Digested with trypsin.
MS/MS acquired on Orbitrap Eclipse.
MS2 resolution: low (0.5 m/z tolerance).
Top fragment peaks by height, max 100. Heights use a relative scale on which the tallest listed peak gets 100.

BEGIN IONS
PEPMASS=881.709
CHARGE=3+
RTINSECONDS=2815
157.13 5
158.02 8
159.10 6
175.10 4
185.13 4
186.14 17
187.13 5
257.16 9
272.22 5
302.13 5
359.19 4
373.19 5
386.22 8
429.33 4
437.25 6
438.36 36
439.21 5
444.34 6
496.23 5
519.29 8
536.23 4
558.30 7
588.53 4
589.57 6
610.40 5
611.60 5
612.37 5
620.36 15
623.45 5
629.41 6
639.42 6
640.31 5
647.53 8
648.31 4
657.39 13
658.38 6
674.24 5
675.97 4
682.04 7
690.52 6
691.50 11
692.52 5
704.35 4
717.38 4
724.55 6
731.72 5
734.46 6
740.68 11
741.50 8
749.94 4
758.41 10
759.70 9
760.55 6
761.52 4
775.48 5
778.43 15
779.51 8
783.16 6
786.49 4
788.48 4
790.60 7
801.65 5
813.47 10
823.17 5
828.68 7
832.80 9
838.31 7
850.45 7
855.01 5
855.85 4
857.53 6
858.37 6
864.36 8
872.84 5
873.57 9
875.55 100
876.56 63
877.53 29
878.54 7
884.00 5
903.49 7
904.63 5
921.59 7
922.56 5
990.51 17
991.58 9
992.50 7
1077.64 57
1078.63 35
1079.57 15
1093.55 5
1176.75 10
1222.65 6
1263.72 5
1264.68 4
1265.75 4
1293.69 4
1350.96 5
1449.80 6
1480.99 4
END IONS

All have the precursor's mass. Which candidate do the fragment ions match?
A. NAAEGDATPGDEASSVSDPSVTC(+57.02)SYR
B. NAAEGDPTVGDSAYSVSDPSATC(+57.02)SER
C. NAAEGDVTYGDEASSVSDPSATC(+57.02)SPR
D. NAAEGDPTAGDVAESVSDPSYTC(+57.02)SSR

C, namely NAAEGDVTYGDEASSVSDPSATC(+57.02)SPR.

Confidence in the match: high, 99%
Explained peaks:
  158.02 a2 or y1-NH3
  175.10 y1
  186.14 b2
  257.16 b3
  272.22 y2
  359.19 y3
  386.22 b4
  438.36 y8++
  519.29 y4
  558.30 b6
  620.36 y5
  647.53 b13++
  657.39 b7
  658.38 b7 isotope
  675.97 y13++
  734.46 b15++
  758.41 b8
  778.43 y7
  779.51 y7 isotope
  857.53 y8-H2O
  875.55 y8
  876.56 y8 isotope
  903.49 b9-H2O
  904.63 b9-H2O isotope
  921.59 b9
  922.56 b9 isotope
  990.51 y9
  991.58 y9 isotope
  1077.64 y10
  1078.63 y10 isotope
  1093.55 b11
  1176.75 y11
  1222.65 b12
  1263.72 y12
  1264.68 y12 isotope
  1293.69 b13